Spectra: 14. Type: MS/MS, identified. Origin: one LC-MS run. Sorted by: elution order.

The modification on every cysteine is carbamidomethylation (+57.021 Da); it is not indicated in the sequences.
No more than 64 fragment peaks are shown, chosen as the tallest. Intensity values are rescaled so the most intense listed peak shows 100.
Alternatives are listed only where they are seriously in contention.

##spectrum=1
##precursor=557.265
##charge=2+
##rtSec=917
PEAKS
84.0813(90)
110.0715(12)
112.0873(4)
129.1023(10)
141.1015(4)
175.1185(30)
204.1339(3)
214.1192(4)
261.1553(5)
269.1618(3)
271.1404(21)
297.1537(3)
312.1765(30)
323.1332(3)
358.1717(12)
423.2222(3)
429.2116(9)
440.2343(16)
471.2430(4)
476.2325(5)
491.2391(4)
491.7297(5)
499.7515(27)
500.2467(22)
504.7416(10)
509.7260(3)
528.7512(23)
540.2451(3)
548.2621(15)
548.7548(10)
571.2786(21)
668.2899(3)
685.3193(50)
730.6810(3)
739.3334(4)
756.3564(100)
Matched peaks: {"y6": 756.3564, "y5": 685.3193, "y1": 175.1185, "y2": 312.1765, "y7++": 499.7515, "y4": 571.2786, "y3": 440.2343, "precursor-H2O++": 548.2621, "imm H": 110.0715, "b2": 358.1717, "precursor-NH3++": 548.7548, "b3": 429.2116, "y7-NH3++": 491.2391, "y6-NH3": 739.3334, "imm R-NH3": 112.0873, "y5-NH3": 668.2899}
Candidate peptides:
1. DK(+114.04)ANMQHR (99%)
Explained intensity: 60%; Neutral mass: 1112.515 Da

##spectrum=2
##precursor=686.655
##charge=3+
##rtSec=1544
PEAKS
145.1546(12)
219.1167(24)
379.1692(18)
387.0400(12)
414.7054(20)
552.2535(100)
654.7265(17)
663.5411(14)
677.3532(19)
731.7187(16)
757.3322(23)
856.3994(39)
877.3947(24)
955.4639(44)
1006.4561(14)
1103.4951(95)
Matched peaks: {"y9++": 552.2535, "y9": 1103.4951, "b9": 955.4639, "b8": 856.3994, "y7": 877.3947, "a2": 219.1167, "b7": 757.3322, "b7++": 379.1692}
Candidate peptides:
1. M(+15.99)VSQSHAVVPEGADK(+114.04)GCR (90%)
Explained intensity: 75%; Protein's organism: Mus musculus; Neutral mass: 2056.943 Da

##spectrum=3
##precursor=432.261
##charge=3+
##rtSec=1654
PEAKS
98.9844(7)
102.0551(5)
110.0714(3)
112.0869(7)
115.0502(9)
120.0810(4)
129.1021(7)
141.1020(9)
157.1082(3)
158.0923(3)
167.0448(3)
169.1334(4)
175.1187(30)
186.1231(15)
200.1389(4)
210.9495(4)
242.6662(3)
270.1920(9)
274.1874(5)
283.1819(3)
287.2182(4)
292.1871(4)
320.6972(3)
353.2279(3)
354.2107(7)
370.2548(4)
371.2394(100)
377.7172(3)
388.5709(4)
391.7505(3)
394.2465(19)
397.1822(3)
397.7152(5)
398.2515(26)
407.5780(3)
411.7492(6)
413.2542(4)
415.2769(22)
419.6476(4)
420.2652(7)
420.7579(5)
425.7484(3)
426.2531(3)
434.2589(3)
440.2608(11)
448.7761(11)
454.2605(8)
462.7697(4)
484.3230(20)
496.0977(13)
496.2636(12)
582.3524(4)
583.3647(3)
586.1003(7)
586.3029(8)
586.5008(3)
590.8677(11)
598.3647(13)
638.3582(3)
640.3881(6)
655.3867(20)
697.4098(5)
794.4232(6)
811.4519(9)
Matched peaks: {"y3": 371.2394, "y1": 175.1187, "b3": 398.2515, "y4": 484.3230, "y6": 655.3867, "y3++": 186.1231, "y5": 598.3647, "b2": 270.1920, "b6": 811.4519, "b7-NH3++": 454.2605, "imm R-NH3": 112.0869, "y3-NH3": 354.2107, "b6-NH3": 794.4232, "b4": 640.3881, "b5": 697.4098, "y2": 274.1874, "b6-NH3++": 397.7152, "a3": 370.2548, "b7++": 462.7697, "y6-NH3": 638.3582, "y1-NH3": 158.0923, "b4++": 320.6972, "y1-H2O": 157.1082, "y4++": 242.6662, "precursor-H2O+++": 426.2531, "y3-H2O": 353.2279}
Candidate peptides:
1. RLQK(+114.04)GNLPVR (99%)
Explained intensity: 57%; Protein's organism: Mus musculus; Neutral mass: 1293.761 Da

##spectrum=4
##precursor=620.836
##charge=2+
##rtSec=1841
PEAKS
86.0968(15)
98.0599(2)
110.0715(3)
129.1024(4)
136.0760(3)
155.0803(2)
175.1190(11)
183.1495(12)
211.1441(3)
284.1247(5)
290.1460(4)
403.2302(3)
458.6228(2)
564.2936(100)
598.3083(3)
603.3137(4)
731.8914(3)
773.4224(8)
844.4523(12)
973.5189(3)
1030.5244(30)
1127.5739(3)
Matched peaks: {"y9++": 564.2936, "y8": 1030.5244, "imm L/I": 86.0968, "a2": 183.1495, "y1": 175.1190, "y5": 773.4224, "internal PGE": 284.1247, "y2": 290.1460, "y9": 1127.5739, "y3": 403.2302, "b2": 211.1441, "internal PG": 155.0803}
Candidate peptides:
1. LPGEAQK(+114.04)IDR (99%)
Explained intensity: 83%; Neutral mass: 1239.657 Da

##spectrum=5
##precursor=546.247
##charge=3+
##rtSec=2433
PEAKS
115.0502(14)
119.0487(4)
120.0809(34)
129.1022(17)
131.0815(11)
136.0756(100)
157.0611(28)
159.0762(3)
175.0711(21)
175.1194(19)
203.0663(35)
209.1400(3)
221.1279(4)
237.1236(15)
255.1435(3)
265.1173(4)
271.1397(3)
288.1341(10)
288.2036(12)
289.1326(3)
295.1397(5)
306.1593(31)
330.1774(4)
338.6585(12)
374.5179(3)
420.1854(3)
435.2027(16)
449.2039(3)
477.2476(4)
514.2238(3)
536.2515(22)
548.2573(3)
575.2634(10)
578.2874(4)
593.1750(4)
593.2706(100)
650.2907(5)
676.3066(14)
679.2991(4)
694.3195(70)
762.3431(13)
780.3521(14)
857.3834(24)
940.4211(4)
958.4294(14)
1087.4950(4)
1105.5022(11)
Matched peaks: {"imm Y": 136.0756, "y5": 593.2706, "y6": 694.3195, "b2": 203.0663, "imm F": 120.0809, "y2": 306.1593, "y7": 857.3834, "y4": 536.2515, "a2": 175.0711, "y1": 175.1194, "y3": 435.2027, "internal TY-CO": 237.1236, "y8": 958.4294, "y6-H2O": 676.3066, "b6": 780.3521, "b6-H2O": 762.3431, "y6-H2O++": 338.6585, "y9": 1105.5022, "internal TG-CO": 131.0815, "y5-H2O++": 288.1341, "y5-H2O": 575.2634, "y8-H2O": 940.4211, "internal SK(+114.04)": 330.1774, "internal TY": 265.1173, "internal SK(+114.04)F": 477.2476, "y9-H2O": 1087.4950, "b5": 679.2991, "b4-H2O": 514.2238, "y7-H2O++": 420.1854, "internal TG": 159.0762, "y2-NH3": 289.1326}
Candidate peptides:
1. SDSK(+114.04)FTYTGTEMR (99%)
Explained intensity: 85%; Protein's organism: Mus musculus; Neutral mass: 1635.719 Da

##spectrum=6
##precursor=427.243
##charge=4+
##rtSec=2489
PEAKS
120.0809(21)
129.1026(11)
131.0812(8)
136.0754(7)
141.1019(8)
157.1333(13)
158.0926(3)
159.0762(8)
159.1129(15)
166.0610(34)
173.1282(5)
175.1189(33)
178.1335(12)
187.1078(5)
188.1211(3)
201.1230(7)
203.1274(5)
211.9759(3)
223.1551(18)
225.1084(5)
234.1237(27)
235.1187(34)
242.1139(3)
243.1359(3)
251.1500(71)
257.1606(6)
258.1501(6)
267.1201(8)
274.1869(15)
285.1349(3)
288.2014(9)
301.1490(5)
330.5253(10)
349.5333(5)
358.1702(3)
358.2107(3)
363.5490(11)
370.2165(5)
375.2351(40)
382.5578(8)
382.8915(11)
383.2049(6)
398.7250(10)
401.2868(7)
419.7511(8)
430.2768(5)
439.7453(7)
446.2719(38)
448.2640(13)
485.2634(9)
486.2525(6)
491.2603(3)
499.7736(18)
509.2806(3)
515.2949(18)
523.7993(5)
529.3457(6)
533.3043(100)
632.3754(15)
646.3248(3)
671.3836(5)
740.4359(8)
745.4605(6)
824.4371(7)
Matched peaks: {"y5": 533.3043, "b2": 251.1500, "y3": 375.2351, "y4": 446.2719, "internal HP": 235.1187, "y1": 175.1189, "imm F": 120.0809, "y5-H2O": 515.2949, "a2": 223.1551, "y6": 632.3754, "y2": 274.1869, "internal VS-CO": 159.1129, "b4": 485.2634, "internal SA-CO": 131.0812, "internal SA": 159.0762, "internal TV": 201.1230, "internal PHFSK(+114.04)L": 824.4371, "y2-NH3": 257.1606, "y7": 745.4605, "y5-H2O++": 258.1501, "internal VS": 187.1078, "internal TV-CO": 173.1282, "internal HF": 285.1349, "y3-NH3": 358.2107, "b4++": 243.1359, "y3++": 188.1211, "y1-NH3": 158.0926}
Candidate peptides:
1. LHPHFSK(+114.04)LVSATVR (99%)
Explained intensity: 61%; Protein's organism: Mus musculus; Neutral mass: 1704.943 Da

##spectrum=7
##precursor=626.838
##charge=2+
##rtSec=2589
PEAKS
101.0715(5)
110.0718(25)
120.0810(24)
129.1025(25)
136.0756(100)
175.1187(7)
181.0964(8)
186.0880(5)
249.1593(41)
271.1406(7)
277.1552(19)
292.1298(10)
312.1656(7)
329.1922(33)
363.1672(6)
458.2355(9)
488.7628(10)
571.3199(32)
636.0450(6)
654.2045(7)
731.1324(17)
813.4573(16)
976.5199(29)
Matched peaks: {"imm Y": 136.0756, "a2": 249.1593, "y3": 329.1922, "y5": 571.3199, "y7": 976.5199, "b2": 277.1552, "y6": 813.4573, "y7++": 488.7628, "y4": 458.2355, "y3-NH3": 312.1656, "y1": 175.1187}
Candidate peptides:
1. YLYK(+114.04)LEPGR (99%)
Explained intensity: 68%; Protein's organism: Mus musculus; Neutral mass: 1251.661 Da

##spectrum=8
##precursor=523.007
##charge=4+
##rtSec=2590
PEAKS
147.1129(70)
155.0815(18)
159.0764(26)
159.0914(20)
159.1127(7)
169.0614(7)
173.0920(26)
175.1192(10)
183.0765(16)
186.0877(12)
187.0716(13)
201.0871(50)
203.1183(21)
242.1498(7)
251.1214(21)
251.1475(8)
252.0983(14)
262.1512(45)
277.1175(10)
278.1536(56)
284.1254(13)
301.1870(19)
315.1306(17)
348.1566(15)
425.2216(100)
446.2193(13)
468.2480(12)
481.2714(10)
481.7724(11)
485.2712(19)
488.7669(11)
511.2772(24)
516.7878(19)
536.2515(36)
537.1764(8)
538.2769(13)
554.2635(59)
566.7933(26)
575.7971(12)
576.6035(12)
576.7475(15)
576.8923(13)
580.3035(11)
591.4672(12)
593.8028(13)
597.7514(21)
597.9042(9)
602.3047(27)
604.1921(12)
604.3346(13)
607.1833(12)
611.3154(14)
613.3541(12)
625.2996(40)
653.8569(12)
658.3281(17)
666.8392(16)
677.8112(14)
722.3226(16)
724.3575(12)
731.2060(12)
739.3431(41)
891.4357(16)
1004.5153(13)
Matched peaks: {"y3": 425.2216, "y1": 147.1129, "y4": 554.2635, "y2": 278.1536, "b2": 201.0871, "y6": 739.3431, "y5": 625.2996, "y4-H2O": 536.2515, "b10-H2O++": 602.3047, "b9-H2O++": 566.7933, "a2": 173.0920, "internal AEN": 315.1306, "b2-H2O": 183.0765, "y6-NH3": 722.3226, "b7-H2O": 891.4357, "internal AEF": 348.1566, "b10++": 611.3154, "b3-H2O": 284.1254, "b8-H2O": 1004.5153, "b7-H2O++": 446.2193, "internal NA": 186.0877, "b9++": 575.7971, "internal EF": 277.1175, "internal IQ": 242.1498}
Candidate peptides:
1. EATK(+114.04)EVHIQAENAEFMK (99%)
Explained intensity: 54%; Protein's organism: Mus musculus; Neutral mass: 2087.999 Da

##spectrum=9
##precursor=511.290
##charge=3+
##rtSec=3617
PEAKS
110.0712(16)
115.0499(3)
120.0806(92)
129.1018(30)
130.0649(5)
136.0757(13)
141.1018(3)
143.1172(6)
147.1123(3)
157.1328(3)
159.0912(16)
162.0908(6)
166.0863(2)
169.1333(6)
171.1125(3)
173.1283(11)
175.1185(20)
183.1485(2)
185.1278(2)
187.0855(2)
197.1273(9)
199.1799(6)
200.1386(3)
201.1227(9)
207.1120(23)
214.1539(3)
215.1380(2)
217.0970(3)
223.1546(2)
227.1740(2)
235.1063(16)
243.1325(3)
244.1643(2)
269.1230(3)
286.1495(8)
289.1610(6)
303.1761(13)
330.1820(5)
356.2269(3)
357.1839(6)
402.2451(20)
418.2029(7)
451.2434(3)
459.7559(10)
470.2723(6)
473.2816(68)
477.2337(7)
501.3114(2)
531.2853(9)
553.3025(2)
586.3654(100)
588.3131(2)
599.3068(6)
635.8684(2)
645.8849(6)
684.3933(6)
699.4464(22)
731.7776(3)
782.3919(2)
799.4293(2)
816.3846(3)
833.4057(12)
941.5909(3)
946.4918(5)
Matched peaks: {"y5": 586.3654, "imm F": 120.0806, "y4": 473.2816, "a2": 207.1120, "y6": 699.4464, "y1": 175.1185, "y3": 402.2451, "b2": 235.1063, "y2": 303.1761, "b6": 833.4057, "internal SL-CO": 173.1283, "internal SL": 201.1227, "y2-NH3": 286.1495, "b4": 477.2337, "internal NK(+114.04)": 357.1839, "internal IL-CO": 199.1799, "internal NK(+114.04)I": 470.2723, "internal AV-CO": 143.1172, "b7": 946.4918, "b3-H2O": 330.1820, "b2-H2O": 217.0970, "internal K(+114.04)I": 356.2269, "internal LE": 243.1325, "internal LA-CO": 157.1328, "y7": 941.5909, "internal AV": 171.1125, "b6-NH3": 816.3846, "internal IL": 227.1740, "internal LA": 185.1278, "internal LE-CO": 215.1380}
Candidate peptides:
1. FSLENK(+114.04)ILAVQR (99%)
Explained intensity: 71%; Protein's organism: Mus musculus; Neutral mass: 1530.848 Da

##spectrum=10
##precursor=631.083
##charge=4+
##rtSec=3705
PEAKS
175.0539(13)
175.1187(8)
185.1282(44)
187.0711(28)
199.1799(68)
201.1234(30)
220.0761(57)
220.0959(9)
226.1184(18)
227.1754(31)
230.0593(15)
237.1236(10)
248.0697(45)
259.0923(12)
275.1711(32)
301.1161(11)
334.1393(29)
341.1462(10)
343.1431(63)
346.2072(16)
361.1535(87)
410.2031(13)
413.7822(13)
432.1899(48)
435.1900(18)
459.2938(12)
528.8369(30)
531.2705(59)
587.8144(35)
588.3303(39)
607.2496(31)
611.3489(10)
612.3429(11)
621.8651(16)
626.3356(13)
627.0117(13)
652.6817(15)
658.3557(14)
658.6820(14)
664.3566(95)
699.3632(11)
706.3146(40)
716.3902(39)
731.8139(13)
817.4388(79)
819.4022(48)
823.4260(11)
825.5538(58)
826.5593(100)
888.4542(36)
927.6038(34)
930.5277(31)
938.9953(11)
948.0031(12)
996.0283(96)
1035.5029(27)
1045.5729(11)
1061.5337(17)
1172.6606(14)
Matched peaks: {"y16++": 996.0283, "y16+++": 664.3566, "b3": 361.1535, "y7": 817.4388, "b3-H2O": 343.1431, "b13+++": 531.2705, "a2": 220.0761, "b4": 432.1899, "b2": 248.0697, "internal LA": 185.1282, "internal PQDEHV": 706.3146, "y5": 588.3303, "y6": 716.3902, "y2": 275.1711, "internal PQDEH": 607.2496, "y8": 930.5277, "internal SL": 201.1234, "internal PQ": 226.1184, "y3": 346.2072, "b2-H2O": 230.0593, "y9": 1172.6606, "y4": 459.2938, "y15-NH3++": 938.9953, "y17++": 1045.5729, "y6-NH3": 699.3632, "internal PQD": 341.1462}
Candidate peptides:
1. CSLAVPQDEHVIK(+114.04)LTQELAQK (99%)
Explained intensity: 57%; Protein's organism: Mus musculus; Neutral mass: 2520.303 Da

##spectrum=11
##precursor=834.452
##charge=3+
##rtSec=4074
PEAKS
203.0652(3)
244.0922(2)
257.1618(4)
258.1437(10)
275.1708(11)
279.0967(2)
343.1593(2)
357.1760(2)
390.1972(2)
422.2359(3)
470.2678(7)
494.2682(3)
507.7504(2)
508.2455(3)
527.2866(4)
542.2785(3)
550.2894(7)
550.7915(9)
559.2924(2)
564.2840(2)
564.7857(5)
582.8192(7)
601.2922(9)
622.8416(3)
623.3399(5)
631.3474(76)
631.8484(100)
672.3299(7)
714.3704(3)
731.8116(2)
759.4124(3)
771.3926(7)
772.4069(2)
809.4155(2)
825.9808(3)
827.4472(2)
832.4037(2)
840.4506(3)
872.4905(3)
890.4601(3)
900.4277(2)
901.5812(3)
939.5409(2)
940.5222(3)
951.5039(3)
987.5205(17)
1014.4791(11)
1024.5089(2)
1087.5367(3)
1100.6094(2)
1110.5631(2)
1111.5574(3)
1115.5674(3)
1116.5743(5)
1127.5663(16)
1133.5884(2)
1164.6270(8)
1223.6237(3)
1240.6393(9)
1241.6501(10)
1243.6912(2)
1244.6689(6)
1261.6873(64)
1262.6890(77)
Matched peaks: {"y11++ M+1": 631.8484, "y11 M+1": 1262.6890, "y11++": 631.3474, "y11": 1261.6873, "b10": 1127.5663, "y2": 275.1708, "b9": 1014.4791, "y2-NH3": 258.1437, "b11 M+1": 1241.6501, "b11": 1240.6393, "b5": 601.2922, "y10": 1164.6270, "b7": 771.3926, "b6": 672.3299, "internal VGK(+114.04)A": 470.2678, "y10++": 582.8192, "y11-NH3": 1244.6689, "y2-H2O": 257.1618, "b11-NH3": 1223.6237, "y7": 840.4506, "b2": 203.0652, "internal PPVQ": 422.2359, "y11-NH3++": 622.8416, "internal VEN": 343.1593, "internal EN": 244.0922, "internal ENL": 357.1760, "b8": 900.4277, "b9++": 507.7504, "b10++": 564.2840, "y11-H2O": 1243.6912, "y19++": 1100.6094, "y3": 390.1972, "internal PPVQH": 559.2924}
Candidate peptides:
1. SDVGK(+114.04)AVENLIPPVQHSLLDQK (99%)
Explained intensity: 81%; Protein's organism: Mus musculus; Neutral mass: 2500.334 Da

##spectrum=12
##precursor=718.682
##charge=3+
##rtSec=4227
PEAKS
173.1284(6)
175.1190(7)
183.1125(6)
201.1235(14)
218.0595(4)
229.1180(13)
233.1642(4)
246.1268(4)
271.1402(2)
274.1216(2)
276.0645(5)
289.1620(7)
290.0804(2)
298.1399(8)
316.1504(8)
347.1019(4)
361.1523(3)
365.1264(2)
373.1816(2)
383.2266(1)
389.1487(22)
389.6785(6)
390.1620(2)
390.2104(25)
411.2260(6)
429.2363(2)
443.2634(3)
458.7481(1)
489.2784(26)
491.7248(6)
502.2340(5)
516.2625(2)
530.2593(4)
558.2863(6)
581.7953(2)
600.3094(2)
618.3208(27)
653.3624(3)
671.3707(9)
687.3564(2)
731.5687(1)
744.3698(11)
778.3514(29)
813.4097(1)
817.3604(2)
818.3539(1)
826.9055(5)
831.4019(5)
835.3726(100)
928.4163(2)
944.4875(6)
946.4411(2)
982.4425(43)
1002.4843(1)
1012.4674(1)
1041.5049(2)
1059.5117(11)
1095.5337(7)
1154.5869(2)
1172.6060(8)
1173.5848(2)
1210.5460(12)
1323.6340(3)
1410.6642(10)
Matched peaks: {"y7": 835.3726, "y8": 982.4425, "y6": 778.3514, "y5": 618.3208, "y4": 489.2784, "y3": 390.2104, "b3": 389.1487, "a2": 201.1235, "b2": 229.1180, "y10": 1210.5460, "b8": 1059.5117, "b5": 744.3698, "y12": 1410.6642, "internal SLD-H2O": 298.1399, "b9": 1172.6060, "internal SLD": 316.1504, "y9": 1095.5337, "y1": 175.1190, "y2": 289.1620, "internal K(+114.04)SLD": 558.2863, "b7": 944.4875, "y6++": 389.6785, "y8++": 491.7248, "internal DC": 276.0645, "b4": 502.2340, "b6": 831.4019, "y13++": 826.9055, "internal GC": 218.0595, "internal CL-CO": 246.1268, "b8++": 530.2593, "internal GCE": 347.1019, "y11": 1323.6340, "a3": 361.1523, "internal LK(+114.04)S": 443.2634, "b9-H2O": 1154.5869, "internal CE": 290.0804, "internal SLDL": 429.2363, "b8-H2O": 1041.5049, "y5-H2O": 600.3094, "y3-NH3": 373.1816, "internal CLK(+114.04)": 516.2625, "internal CL": 274.1216, "internal FGC": 365.1264, "y7-H2O": 817.3604, "y7-NH3": 818.3539, "y16-NH3++": 1012.4674}
Candidate peptides:
1. LDCLK(+114.04)SLDLFGCEVTNR (99%)
Explained intensity: 90%; Protein's organism: Mus musculus; Neutral mass: 2153.024 Da

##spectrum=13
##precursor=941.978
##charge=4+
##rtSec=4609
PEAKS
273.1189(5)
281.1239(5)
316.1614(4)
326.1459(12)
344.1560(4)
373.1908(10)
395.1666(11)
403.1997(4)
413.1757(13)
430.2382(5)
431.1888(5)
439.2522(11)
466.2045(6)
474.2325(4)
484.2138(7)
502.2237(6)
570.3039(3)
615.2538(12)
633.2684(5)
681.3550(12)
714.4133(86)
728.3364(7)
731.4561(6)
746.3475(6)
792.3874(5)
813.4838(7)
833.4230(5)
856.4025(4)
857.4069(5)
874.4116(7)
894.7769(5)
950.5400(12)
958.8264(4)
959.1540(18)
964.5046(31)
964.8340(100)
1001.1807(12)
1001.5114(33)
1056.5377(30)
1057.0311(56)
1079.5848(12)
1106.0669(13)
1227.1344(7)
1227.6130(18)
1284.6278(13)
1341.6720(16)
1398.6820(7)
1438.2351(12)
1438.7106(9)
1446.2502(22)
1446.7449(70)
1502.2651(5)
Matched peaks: {"y24+++ M+1": 964.8340, "y6": 714.4133, "y24++ M+1": 1446.7449, "y17++ M+1": 1057.0311, "y24+++": 964.5046, "y17++": 1056.5377, "y24++": 1446.2502, "y18++": 1106.0669, "y21++": 1284.6278, "b6-H2O": 413.1757, "b8-H2O": 615.2538, "y8": 950.5400, "y9": 1079.5848, "internal PLLDNQ": 681.3550, "b5-H2O": 326.1459, "internal PLLD": 439.2522, "internal MLQ": 373.1908, "y7": 813.4838, "b7-H2O": 484.2138, "b9-H2O": 728.3364, "b10": 874.4116, "y20++": 1227.1344, "b7": 502.2237, "b9": 746.3475, "b4": 273.1189, "y14++": 833.4230, "b6": 431.1888, "b8": 633.2684, "b10-H2O": 856.4025, "a5": 316.1614, "a7": 474.2325, "internal SAML": 403.1997, "b5": 344.1560}
Candidate peptides:
1. AGGSASAMLQPLLDNQVGFK(+114.04)NMQNVEHVPLTLDR (90%)
Explained intensity: 76%; Protein's organism: Mus musculus; Neutral mass: 3763.883 Da

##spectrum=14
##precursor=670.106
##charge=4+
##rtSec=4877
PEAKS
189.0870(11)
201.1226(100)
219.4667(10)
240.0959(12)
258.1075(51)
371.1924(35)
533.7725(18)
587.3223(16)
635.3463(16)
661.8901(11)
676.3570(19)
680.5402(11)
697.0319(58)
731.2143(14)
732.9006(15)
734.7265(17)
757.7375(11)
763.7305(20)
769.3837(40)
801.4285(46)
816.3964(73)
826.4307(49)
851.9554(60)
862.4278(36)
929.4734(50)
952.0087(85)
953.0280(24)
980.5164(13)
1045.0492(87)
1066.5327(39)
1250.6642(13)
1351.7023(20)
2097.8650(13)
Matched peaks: {"b2": 201.1226, "y18++": 1045.0492, "y17++": 952.0087, "y7": 816.3964, "y15++": 851.9554, "y18+++": 697.0319, "y8": 929.4734, "y22+++": 826.4307, "y14++": 801.4285, "y9": 1066.5327, "b8": 862.4278, "b4-H2O": 371.1924, "y12": 1351.7023, "y20+++": 763.7305, "y12++": 676.3570, "y9++": 533.7725, "y19+++": 734.7265, "y5": 587.3223, "y13++": 732.9006, "y11": 1250.6642, "internal ST": 189.0870}
Candidate peptides:
1. SLSTSLWSLTHLTALHLNDNNLAR (99%)
Explained intensity: 79%; Protein's organism: Mus musculus; Neutral mass: 2676.395 Da

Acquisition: Source organism: Mus musculus. Sample conditions: material: macrophages; treatment: interleukin-4; extract: K-ε-GG ubiquitin remnant peptide enrichment. The proteins had been digested by trypsin. The peptide ions were fragmented by HCD; the mass spectrometer was Q Exactive.